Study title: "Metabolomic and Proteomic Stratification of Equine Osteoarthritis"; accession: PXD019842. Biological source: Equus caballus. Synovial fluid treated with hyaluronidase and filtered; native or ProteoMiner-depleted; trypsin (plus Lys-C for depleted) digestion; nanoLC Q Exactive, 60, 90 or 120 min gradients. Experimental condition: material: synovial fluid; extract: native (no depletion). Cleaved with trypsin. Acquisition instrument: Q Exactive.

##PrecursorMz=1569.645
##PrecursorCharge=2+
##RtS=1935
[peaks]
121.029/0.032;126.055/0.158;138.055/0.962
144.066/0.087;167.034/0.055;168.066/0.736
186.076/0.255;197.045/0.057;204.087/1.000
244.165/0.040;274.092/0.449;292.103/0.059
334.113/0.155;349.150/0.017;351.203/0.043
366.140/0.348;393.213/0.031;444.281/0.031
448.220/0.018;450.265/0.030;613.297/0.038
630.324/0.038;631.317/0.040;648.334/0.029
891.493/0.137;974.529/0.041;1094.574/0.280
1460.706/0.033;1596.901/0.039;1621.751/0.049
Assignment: YAN[Glycan:HexNAc5Hex4NeuAc2]VSLPK at M+1
Estimated probability: 90%
PTMs: an N-glycan of composition HexNAc5Hex4NeuAc2 on N3 | Formula: C127H205N17O73 | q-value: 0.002 | Measured neutral mass: 3137.275 Da (M+1 peak)
Marked peaks:
HexNAc fragment oxonium: 138.055
HexNAc fragment oxonium: 144.066
HexNAc-2H2O oxonium: 168.066
HexNAc-H2O oxonium: 186.076
HexNAc oxonium: 204.087
y2: 244.165
NeuAc-H2O oxonium: 274.092
NeuAc oxonium: 292.103
b3: 349.150
HexHexNAc oxonium: 366.140
y4: 444.281
b4: 448.220
b6-H2O: 630.324
b6: 648.334
Y0: 891.493
Y1: 1094.574
Y4: 1621.751